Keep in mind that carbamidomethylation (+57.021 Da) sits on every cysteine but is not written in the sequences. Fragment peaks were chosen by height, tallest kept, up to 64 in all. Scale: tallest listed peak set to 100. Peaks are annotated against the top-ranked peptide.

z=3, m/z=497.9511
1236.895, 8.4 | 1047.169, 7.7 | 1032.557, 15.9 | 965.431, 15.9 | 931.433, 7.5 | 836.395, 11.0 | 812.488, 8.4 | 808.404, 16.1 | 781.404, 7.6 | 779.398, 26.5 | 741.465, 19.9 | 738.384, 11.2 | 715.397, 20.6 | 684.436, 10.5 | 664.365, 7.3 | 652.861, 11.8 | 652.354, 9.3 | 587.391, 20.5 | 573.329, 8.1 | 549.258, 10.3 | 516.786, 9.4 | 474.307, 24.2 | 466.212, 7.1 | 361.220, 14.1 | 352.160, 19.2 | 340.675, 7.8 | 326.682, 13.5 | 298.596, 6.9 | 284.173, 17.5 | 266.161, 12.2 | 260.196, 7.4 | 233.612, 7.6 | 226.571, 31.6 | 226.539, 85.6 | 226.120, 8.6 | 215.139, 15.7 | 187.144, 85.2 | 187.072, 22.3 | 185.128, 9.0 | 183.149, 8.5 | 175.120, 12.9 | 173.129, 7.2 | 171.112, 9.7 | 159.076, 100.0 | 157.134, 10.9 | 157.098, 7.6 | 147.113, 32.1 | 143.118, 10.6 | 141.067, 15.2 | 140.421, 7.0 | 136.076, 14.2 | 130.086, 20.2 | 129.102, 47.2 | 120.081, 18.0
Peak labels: 175.120 -> y1 +R, 361.220 -> y3 +SV, 474.307 -> y4 +L, 587.391 -> y5 +L, 684.436 -> y6 +P, 741.465 -> y7 +G, 812.488 -> y8 +A, 466.212 -> b4, 233.612 -> b4++, 340.675 -> b6++ +TL, 808.404 -> b8 +AG, 549.258 -> b5-H2O
Sequences that fit:
1. HRGDTLAGPLLSVR (confidence 99%)
PTMs: none
Calculated mass: 1490.8318 Da
Intensity explained: 16%
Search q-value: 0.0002
Source protein: alpha-D-xyloside xylohydrolase (FOMPIDRAFT_41842, S8G6T4)
Protein positions: 43-56
Observed mass: 1490.831 Da

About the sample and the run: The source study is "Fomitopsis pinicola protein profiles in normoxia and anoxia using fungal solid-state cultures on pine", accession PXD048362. The sample is from Fomitopsis pinicola. Proteolysis was carried out with trypsin. For these measurements the instrument was Orbitrap Exploris 480.